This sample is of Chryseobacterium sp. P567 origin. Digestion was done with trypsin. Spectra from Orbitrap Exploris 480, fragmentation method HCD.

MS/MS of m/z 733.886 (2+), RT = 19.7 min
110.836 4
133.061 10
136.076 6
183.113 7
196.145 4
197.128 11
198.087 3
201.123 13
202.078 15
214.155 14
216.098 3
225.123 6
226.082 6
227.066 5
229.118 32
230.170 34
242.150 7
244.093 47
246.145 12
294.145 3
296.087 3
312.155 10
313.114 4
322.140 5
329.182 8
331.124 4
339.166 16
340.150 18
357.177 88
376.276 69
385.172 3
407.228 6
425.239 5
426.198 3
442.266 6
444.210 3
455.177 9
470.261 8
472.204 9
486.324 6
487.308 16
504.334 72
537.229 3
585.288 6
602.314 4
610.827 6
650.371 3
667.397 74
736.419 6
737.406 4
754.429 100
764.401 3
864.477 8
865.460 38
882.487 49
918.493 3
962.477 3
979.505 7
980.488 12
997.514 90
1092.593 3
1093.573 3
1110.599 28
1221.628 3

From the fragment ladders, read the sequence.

The precursor at m/z 733.886 with charge 2+ has a neutral mass of 1465.757 Da.

y-ion ladder, read starting at the C-terminus, from H2O plus a proton (19.018):
y1 376.276: +357.258 = K(+229.16)
y2 504.334: +128.058 = Q
y3 667.397: +163.063 = Y
y4 754.429: +87.032 = S
y5 882.487: +128.058 = Q
y6 997.514: +115.027 = D
y7 1110.599: +113.085 = L/I
Subtracting the last y ion from MH+: 356.17 = unidentified residues

b ladder as read from the N-terminus, with a proton (1.007) as the base:
b2 229.118: +228.111 = tentatively D + L/I, or E + V, or M + P, order unknown
b3 357.177: +128.059 = Q
b4 470.261: +113.084 = L/I
b5 585.288: +115.027 = D

Result: [228.111]QLDQSYQK[TMT6plex], incomplete where a mass is shown. Any L could be I.

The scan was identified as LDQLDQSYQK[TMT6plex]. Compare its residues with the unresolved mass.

Gap 228.111 -> LD (228.111)
Its calculated mass is 1465.762 Da, and the precursor gives 1465.757.

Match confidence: near certain, 99%
Annotation: y1 = 376.28 | y2 = 504.33 | y3 = 667.40 | y4 = 754.43 | y5 = 882.49 | y6 = 997.51 | y7 = 1110.60 | b2 = 229.12 | b3 = 357.18 | b4 = 470.26 | b5 = 585.29 | y2-H2O = 486.32 | y2-NH3 = 487.31 | y3-NH3 = 650.37 | y4-H2O = 736.42 | y4-NH3 = 737.41 | y5-H2O = 864.48 | y5-NH3 = 865.46 | y6-H2O = 979.51 | y6-NH3 = 980.49 | y7-H2O = 1092.59 | y7-NH3 = 1093.57 | y8-NH3 = 1221.63 | y8-H2O++ = 610.83 | b3-H2O = 339.17 | b3-NH3 = 340.15 | a2 = 201.12 | a3 = 329.18 | a4 = 442.27 | int QS-H2O = 198.09 | int QL-CO = 214.16 | int QS = 216.10 | int QL = 242.15 | int DQ = 244.09 | int DQS-H2O = 313.11 | int DQS = 331.12 | int LDQS = 444.21 | int DQLD = 472.20 | immonium Y = 136.08 | intact tag = 230.17